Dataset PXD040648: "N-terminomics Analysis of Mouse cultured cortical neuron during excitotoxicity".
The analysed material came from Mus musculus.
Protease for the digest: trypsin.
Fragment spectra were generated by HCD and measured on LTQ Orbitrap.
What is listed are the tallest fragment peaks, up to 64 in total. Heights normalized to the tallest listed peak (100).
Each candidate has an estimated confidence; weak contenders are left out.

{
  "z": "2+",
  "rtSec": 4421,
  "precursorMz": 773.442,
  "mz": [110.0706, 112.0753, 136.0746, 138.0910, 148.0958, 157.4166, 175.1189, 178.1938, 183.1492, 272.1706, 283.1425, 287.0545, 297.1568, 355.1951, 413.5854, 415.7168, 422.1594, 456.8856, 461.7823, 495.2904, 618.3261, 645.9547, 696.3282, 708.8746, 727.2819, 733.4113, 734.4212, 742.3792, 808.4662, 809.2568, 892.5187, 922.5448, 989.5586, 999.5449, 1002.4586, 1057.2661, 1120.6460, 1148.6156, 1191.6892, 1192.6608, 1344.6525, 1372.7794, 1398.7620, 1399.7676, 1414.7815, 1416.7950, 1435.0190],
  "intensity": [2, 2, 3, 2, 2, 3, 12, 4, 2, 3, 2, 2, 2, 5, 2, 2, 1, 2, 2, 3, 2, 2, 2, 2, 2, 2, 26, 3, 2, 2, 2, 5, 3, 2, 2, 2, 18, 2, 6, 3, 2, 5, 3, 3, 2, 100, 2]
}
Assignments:
ion	m/z
y1	175.1189
y2	272.1706
y9	922.5448
y9^2+	461.7823
y11	1120.6460
y12	1191.6892
y14	1416.7950
b3	355.1951
y8-NH3	808.4662
y14-NH3	1399.7676
PAN internal	283.1425
PQA internal	297.1568
PANLV internal	495.2904
Plausible peptides:
  [+28.0313]-TPQAPTPANLVVGPR, 0.40